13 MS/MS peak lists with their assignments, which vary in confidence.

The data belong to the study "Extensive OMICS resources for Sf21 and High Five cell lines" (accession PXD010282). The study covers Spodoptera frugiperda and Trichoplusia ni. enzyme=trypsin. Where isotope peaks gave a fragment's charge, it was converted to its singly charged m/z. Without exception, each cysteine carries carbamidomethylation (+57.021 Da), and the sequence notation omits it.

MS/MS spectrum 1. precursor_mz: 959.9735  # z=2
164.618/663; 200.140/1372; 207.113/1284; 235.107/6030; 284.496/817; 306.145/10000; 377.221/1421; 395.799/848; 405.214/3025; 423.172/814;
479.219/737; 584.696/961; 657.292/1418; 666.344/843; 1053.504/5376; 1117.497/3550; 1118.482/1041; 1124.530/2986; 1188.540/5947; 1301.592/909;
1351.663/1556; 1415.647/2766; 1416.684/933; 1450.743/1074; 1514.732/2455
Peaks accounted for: [(657.292, "y5"), (1117.497, "y9"), (1188.540, "y10 +A"), (1514.732, "y13 +VNL"), (235.107, "b2 +SF"), (306.145, "b3 +A"), (405.214, "b4 +V"), (377.221, "y3-H2O"), (1053.504, "y9-CH4SO"), (1351.663, "y12-CH4SO"), (1450.743, "y13-CH4SO"), (207.113, "a2"), (423.172, "QFM(ox) internal")]
Peptide matches:
* SFAVVNLAGQQFM(ox)DFTK (prob. 0.90)
Modifications: oxidation on M13 | Formula: C87H131N21O26S | Intensity explained: 75% | Protein match: Epimerase family protein SDR39U1 isoform X1 (LOC113496065, A0A7E5VRH2) | Protein's organism: Trichoplusia ni

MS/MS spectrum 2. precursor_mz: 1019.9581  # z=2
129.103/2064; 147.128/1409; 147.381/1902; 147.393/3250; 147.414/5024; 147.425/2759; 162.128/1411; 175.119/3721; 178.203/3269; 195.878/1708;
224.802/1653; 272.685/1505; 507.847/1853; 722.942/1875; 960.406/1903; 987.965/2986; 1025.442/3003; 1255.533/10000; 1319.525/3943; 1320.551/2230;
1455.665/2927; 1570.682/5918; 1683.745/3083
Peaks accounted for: [(175.119, "y1 +R"), (960.406, "y7"), (1319.525, "y10 +TEE"), (1455.665, "b12"), (1025.442, "y8-CH4SO"), (1255.533, "y10-CH4SO"), (1683.745, "y14-CH4SO"), (987.965, "parent-CH4SO 2+")]
Peptide matches:
* KYLDSLTEEQTM(ox)MYDR (prob. 0.55)
* KYLDSLTEEQTMM(ox)YDR (prob. 0.35)
Protein match: Succinate dehydrogenase assembly factor 2, mitochondrial (LOC113508291, A0A7E5X3N2) | Protein's organism: Trichoplusia ni

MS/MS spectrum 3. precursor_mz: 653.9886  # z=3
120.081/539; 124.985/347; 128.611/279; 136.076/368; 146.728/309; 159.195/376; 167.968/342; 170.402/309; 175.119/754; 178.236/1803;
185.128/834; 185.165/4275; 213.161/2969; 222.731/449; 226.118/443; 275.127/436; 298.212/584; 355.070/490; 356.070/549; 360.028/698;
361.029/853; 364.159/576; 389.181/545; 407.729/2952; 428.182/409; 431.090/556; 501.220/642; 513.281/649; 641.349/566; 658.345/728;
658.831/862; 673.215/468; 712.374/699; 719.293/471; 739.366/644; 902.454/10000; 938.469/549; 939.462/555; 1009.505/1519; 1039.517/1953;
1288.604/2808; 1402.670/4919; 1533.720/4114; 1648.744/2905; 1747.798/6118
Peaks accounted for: [(175.119, "y1 +R"), (902.454, "y9"), (1039.517, "y10 +H"), (1402.670, "y13 +PEH"), (1533.720, "y14 +M"), (1648.744, "y15 +D"), (1747.798, "y16 +V"), (213.161, "b2 +LV"), (1288.604, "y12-NH3"), (185.165, "a2"), (275.127, "HH internal"), (501.220, "PEHH internal")]
Peptide matches:
* LVVDMPEHHPGNLGGTMR (prob. 0.90)
Modifications: none | Formula: C83H134N26O25S2 | Intensity explained: 65% | Protein match: CTP synthase (LOC113507725, A0A7E5X1B5) | Protein's organism: Trichoplusia ni

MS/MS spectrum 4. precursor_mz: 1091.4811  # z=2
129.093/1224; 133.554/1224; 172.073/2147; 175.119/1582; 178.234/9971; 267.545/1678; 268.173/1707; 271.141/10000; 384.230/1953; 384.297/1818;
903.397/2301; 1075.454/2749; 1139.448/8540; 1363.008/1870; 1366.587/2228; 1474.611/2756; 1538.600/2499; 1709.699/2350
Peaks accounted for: [(175.119, "y1 +R"), (1139.448, "y11"), (1366.587, "y13 +NI"), (1538.600, "y15 +GD"), (172.073, "b2 +GN"), (271.141, "b3 +V"), (384.230, "b4 +L"), (903.397, "y9-CH4SO"), (1075.454, "y11-CH4SO")]
Peptide matches:
* GNVLLM(ox)GDNIGDAGM(ox)AEGMER (prob. 0.60)
* GNVLLM(ox)GDNIGDAGMAEGM(ox)ER (prob. 0.30)
Protein match: 5'-nucleotidase (LOC113508579, A0A7E5X2R7) | Protein's organism: Trichoplusia ni

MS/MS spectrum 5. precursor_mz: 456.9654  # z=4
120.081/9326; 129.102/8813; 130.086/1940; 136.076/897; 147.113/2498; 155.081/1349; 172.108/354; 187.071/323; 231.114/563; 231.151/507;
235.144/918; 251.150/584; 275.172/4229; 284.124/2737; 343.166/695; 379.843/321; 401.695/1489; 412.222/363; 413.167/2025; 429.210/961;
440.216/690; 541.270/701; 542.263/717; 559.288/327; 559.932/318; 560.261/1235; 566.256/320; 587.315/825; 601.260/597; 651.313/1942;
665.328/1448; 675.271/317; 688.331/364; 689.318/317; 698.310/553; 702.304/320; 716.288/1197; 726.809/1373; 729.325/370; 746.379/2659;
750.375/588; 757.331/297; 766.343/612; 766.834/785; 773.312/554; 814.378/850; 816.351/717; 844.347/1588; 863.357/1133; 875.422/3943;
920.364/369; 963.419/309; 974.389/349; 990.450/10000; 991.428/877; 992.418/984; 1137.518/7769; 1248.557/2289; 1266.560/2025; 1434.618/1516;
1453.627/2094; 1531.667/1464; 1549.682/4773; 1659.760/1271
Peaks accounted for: [(147.113, "y1 +K"), (275.172, "y3 +GA"), (746.379, "y7"), (875.422, "y8 +E"), (990.450, "y9 +D"), (1137.518, "y10 +F"), (379.843, "y10 3+"), (1266.560, "y11 +E"), (698.310, "y12 2+ +E"), (726.809, "y13 2+ +G"), (1549.682, "y14 +P"), (559.932, "y15 3+ +K"), (559.288, "b5"), (688.331, "b6 +E"), (129.102, "y1-H2O"), (130.086, "y1-NH3"), (429.210, "y8-H2O 2+"), (560.261, "y10-H2O 2+"), (1248.557, "y11-H2O"), (1434.618, "y13-H2O"), (1531.667, "y14-H2O"), (766.343, "y14-H2O 2+"), (1659.760, "y15-H2O"), (542.263, "b5-NH3"), (766.834, "b13-H2O 2+"), (155.081, "PG internal"), (187.071, "GE internal"), (284.124, "PGE internal"), (412.222, "KPGE internal"), (413.167, "PGEE internal"), (120.081, "Imm-F")]
Peptide matches:
* FKPGEEFDEERADGAK (prob. 0.99)
Modifications: none | Formula: C79H117N21O29 | Intensity explained: 75% | Protein match: Fatty acid-binding protein, muscle (LOC113493519, A0A7E5VGA5) | Protein's organism: Trichoplusia ni

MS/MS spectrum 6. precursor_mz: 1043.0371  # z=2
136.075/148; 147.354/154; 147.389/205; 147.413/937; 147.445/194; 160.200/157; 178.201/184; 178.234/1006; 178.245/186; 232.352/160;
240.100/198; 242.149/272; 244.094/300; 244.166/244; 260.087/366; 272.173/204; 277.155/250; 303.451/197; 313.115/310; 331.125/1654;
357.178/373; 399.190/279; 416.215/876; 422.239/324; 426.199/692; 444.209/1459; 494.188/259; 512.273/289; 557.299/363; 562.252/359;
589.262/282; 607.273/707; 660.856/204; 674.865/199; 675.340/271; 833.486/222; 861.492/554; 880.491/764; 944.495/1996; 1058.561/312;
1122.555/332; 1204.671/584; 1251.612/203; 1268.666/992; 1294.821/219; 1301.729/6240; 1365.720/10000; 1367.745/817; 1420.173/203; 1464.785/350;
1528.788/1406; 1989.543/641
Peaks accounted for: [(244.166, "y2 +PK"), (944.495, "y9"), (1268.666, "y12 +PLN"), (1365.720, "y13 +P"), (1528.788, "y14 +Y"), (444.209, "b5"), (557.299, "b6 +I"), (880.491, "y9-CH4SO"), (1204.671, "y12-CH4SO"), (1301.729, "y13-CH4SO"), (1464.785, "y14-CH4SO"), (426.199, "b5-H2O"), (416.215, "a5"), (242.149, "GAI internal"), (244.094, "DGA internal"), (260.087, "SDG internal"), (277.155, "IY internal"), (331.125, "SDGA internal"), (357.178, "DGAI internal"), (422.239, "PPLN internal"), (136.075, "Imm-Y")]
Peptide matches:
* ISDGAIYPPLNPATAVM(ox)NPK (prob. 0.90)
Modifications: oxidation on M17 | Formula: C93H149N23O29S | Intensity explained: 74% | Protein match: Sequestosome-1-like isoform X1 (LOC113496361, A0A7E5VT66) | Protein's organism: Trichoplusia ni

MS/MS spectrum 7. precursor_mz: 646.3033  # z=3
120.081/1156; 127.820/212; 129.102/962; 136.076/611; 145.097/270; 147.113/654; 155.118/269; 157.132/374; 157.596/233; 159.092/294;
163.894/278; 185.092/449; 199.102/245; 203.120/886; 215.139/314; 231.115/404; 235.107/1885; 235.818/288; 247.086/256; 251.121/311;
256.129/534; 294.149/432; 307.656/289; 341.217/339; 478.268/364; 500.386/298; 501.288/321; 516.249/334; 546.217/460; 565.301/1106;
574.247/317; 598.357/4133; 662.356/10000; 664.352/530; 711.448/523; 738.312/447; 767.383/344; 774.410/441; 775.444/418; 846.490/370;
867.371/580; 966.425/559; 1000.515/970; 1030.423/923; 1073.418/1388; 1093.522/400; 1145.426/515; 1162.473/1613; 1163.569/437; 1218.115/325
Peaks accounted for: [(147.113, "y1 +K"), (294.149, "y2 +M(ox)"), (478.268, "y4 +AL"), (565.301, "y5 +S"), (662.356, "y6 +P"), (775.444, "y7 +L"), (846.490, "y8 +A"), (546.217, "b9 2+"), (1162.473, "b10 +A"), (129.102, "y1-H2O"), (598.357, "y6-CH4SO"), (1073.418, "b9-H2O"), (1145.426, "b10-NH3"), (251.121, "a2"), (185.092, "PS internal"), (256.129, "PSA internal"), (516.249, "PSALM(ox) internal"), (120.081, "Imm-F")]
Peptide matches:
* FMDHPM(ox)SQTALPSALM(ox)K (prob. 0.55)
* FM(ox)DHPMSQTALPSALM(ox)K (prob. 0.30)

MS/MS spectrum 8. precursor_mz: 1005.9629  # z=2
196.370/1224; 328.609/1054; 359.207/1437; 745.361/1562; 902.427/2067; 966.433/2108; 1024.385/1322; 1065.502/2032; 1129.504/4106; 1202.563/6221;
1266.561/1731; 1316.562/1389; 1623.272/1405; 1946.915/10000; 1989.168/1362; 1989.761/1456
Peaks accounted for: [(359.207, "y3 +PSR"), (966.433, "y9"), (1129.504, "y10 +Y"), (1266.561, "y11 +H"), (745.361, "b7"), (1065.502, "y10-CH4SO"), (1202.563, "y11-CH4SO")]
Peptide matches:
* ISSESLQHYTGTNM(ox)SPSR (prob. 0.60)

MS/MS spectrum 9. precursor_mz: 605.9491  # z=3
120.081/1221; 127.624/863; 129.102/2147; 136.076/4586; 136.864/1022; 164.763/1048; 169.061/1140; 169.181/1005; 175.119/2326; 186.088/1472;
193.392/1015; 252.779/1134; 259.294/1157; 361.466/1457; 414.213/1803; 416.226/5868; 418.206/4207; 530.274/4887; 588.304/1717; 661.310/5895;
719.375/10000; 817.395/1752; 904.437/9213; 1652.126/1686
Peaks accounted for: [(175.119, "y1 +R"), (416.226, "y4 +PSG"), (530.274, "y5 +N"), (661.310, "y6 +M"), (817.395, "y8 +GV"), (904.437, "y9 +S"), (186.088, "b2 +GQ"), (169.061, "b2-NH3"), (136.076, "Imm-Y")]
Peptide matches:
* GQATDYYLSGVMNPSGR (prob. 0.90)
Modifications: none | Formula: C77H118N22O27S | Intensity explained: 54% | Protein match: Maternal protein tudor-like isoform X1 (LOC113498000, A0A7E5VZE7) | Protein's organism: Trichoplusia ni

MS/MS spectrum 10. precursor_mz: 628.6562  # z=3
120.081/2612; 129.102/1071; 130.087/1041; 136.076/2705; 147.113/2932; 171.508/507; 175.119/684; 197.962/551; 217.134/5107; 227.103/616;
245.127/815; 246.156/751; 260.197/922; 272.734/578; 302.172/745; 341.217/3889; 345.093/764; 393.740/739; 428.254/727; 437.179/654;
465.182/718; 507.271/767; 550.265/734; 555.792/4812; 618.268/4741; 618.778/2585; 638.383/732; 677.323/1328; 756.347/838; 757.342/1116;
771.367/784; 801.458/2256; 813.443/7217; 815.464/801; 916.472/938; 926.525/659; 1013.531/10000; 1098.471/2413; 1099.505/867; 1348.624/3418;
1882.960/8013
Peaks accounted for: [(147.113, "y1 +K"), (260.197, "y2 +L"), (393.740, "y6 2+"), (465.182, "b4"), (677.323, "b6 +LV"), (1098.471, "b9 +EEY"), (618.268, "b10 2+ +H"), (1348.624, "b11 +I"), (756.347, "b12 2+ +Y"), (129.102, "y1-H2O"), (130.087, "y1-NH3"), (437.179, "a4"), (136.076, "Imm-Y")]
Peptide matches:
* (pyro)-QSEHLVEEYHIYLLK (prob. 0.99)
Modifications: cyclisation to pyroglutamate on the N-terminus | Formula: C88H130N20O26 | Intensity explained: 28% | Protein match: Aspartate aminotransferase (LOC113492937, A0A7E5VE02) | Protein's organism: Trichoplusia ni

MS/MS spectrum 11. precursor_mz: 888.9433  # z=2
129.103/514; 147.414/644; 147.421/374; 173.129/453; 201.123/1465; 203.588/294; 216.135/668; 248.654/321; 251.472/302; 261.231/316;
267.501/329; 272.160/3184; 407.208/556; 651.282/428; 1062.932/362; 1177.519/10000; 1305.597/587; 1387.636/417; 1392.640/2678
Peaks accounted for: [(407.208, "y3 +MTR"), (651.282, "y5 +ED"), (1177.519, "y10"), (1305.597, "y11 +K"), (1392.640, "y12 +S"), (201.123, "b2 +SL"), (272.160, "b3 +A"), (173.129, "a2"), (216.135, "SK internal")]
Peptide matches:
* SLAISKPTVNDEDMTR (prob. 0.90)
Modifications: none | Formula: C73H125N21O28S | Intensity explained: 84% | Protein match: vesicle-fusing ATPase (LOC113496395, A0A7E5VSR8) | Protein's organism: Trichoplusia ni

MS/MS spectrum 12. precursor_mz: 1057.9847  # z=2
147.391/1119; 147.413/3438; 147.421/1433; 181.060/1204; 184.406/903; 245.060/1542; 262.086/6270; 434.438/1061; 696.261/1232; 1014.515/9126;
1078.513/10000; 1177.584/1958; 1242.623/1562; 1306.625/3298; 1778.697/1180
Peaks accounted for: [(1078.513, "y9"), (1177.584, "y10 +V"), (1306.625, "y11 +E"), (262.086, "b2 +NM(ox)"), (696.261, "b6"), (1014.515, "y9-CH4SO"), (1242.623, "y11-CH4SO"), (245.060, "b2-NH3")]
Peptide matches:
* NM(ox)FTDAIEVPDM(ox)QELTTK (prob. 0.90)
Modifications: oxidation on M2 and oxidation on M12 | Formula: C89H143N21O34S2 | Intensity explained: 77% | Protein match: Synapse-associated protein of 47 kDa isoform X1 (LOC113501673, A0A7E5WDZ5) | Protein's organism: Trichoplusia ni

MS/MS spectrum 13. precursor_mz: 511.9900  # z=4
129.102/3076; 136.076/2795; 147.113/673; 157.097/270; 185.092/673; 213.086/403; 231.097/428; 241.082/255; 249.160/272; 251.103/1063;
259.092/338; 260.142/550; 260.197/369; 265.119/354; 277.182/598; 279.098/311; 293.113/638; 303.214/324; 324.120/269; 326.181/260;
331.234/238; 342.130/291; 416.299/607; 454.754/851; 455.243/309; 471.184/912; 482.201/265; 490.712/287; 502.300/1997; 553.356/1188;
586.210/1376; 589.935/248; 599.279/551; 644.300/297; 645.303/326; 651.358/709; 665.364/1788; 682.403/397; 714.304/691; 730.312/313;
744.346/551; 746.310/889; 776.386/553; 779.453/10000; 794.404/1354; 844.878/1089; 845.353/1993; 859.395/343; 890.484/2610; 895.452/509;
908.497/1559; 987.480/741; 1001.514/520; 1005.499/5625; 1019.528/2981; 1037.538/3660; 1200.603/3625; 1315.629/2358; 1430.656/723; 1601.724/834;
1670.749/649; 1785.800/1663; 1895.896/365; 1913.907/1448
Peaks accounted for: [(147.113, "y1 +K"), (303.214, "y2 +R"), (416.299, "y3 +L"), (553.356, "y4 +H"), (277.182, "y4 2+"), (682.403, "y5 +E"), (779.453, "y6 +P"), (908.497, "y7 +E"), (454.754, "y7 2+"), (1037.538, "y8 +E"), (1200.603, "y9 +Y"), (1315.629, "y10 +D"), (1430.656, "y11 +D"), (744.346, "y12 2+ +G"), (1601.724, "y14 +GG"), (844.878, "y15 2+ +S"), (1785.800, "y16 +P"), (1913.907, "y17 +K"), (260.142, "b2 +MK"), (730.312, "b8"), (845.353, "b9 +D"), (129.102, "y1-H2O"), (665.364, "y5-NH3"), (890.484, "y7-H2O"), (1019.528, "y8-H2O"), (1670.749, "y15-H2O"), (1895.896, "y17-H2O"), (157.097, "PS-CO internal"), (185.092, "PS internal"), (231.097, "EE-CO internal"), (241.082, "EE-H2O internal"), (251.103, "DY-CO internal"), (259.092, "EE internal"), (265.119, "YE-CO internal"), (279.098, "DY internal"), (293.113, "YE internal"), (471.184, "PSGGGD internal"), (136.076, "Imm-Y")]
Peptide matches:
* MKPSGGGDDYEEPEHLRK (prob. 0.99)
Modifications: none | Formula: C86H133N25O31S | Intensity explained: 73% | Protein match: LOW QUALITY PROTEIN: heterogeneous nuclear ribonucleoprotein A1, A2/B1 homolog (LOC113505806, A0A7E5WUC4) | Protein's organism: Trichoplusia ni